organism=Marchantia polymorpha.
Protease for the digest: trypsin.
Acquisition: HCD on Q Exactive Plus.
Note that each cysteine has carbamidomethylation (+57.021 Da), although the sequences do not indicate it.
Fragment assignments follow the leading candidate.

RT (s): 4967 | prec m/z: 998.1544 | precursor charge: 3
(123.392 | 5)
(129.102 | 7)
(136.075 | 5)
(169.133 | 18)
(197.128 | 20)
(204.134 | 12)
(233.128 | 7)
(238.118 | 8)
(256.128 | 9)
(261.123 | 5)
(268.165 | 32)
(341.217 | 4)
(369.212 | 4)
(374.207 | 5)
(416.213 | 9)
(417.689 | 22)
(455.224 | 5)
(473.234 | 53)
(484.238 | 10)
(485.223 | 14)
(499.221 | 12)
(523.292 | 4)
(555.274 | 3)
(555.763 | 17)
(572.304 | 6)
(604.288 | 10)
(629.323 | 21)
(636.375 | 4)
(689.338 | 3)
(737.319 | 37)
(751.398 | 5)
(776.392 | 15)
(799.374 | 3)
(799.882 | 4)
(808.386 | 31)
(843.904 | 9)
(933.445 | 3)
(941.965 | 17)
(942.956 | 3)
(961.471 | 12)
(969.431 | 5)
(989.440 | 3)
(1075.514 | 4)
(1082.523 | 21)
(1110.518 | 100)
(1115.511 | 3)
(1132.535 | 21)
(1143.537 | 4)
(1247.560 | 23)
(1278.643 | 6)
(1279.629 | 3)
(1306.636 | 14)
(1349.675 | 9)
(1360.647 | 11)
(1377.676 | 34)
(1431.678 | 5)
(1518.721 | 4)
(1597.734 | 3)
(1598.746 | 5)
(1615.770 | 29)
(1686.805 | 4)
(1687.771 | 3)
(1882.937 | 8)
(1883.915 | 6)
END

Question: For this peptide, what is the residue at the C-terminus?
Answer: The residue is lysine (K).

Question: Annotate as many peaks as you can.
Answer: 204.13 -> y2 +GK, 416.21 -> y4 +PD, 473.23 -> y5 +G, 572.30 -> y6 +V, 629.32 -> y7 +G, 776.39 -> y8 +F, 961.47 -> y10 +GQ, 1075.51 -> y11 +N, 1132.54 -> y12 +G, 1247.56 -> y13 +D, 1360.65 -> y14 +I, 1431.68 -> y15 +A, 1518.72 -> y16 +S, 1615.77 -> y17 +P, 808.39 -> y17++, 1686.81 -> y18 +A, 843.90 -> y18++, 1882.94 -> y20 +PV, 941.97 -> y20++, 737.32 -> b6, 417.69 -> b7++ +P, 499.22 -> b8++ +Y, 1110.52 -> b9 +L, 555.76 -> b9++, 604.29 -> b10++ +P, 1306.64 -> b11 +V, 1377.68 -> b12 +A, 689.34 -> b12++, 129.10 -> y1-H2O, 455.22 -> y5-H2O, 555.27 -> y6-NH3, 1115.51 -> y12-NH3, 1598.75 -> y17-NH3, 799.37 -> y17-H2O++, 933.45 -> y20-NH3++, 1082.52 -> a9, 1278.64 -> a11, 1349.68 -> a12, 169.13 -> int PV-CO, 197.13 -> int PV, 233.13 -> int PY-CO, 238.12 -> int APS-H2O, 256.13 -> int APS, 261.12 -> int PY, 268.17 -> int PVA, 369.21 -> int PSAI, 374.21 -> int PYL, 484.24 -> int PSAID, 136.08 -> imm. Y, 799.88 -> y17-H2O++ iso1

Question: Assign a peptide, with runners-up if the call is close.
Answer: SRDYTNPYLPVAPSAIDGNGQFGVGPDGK (0.99)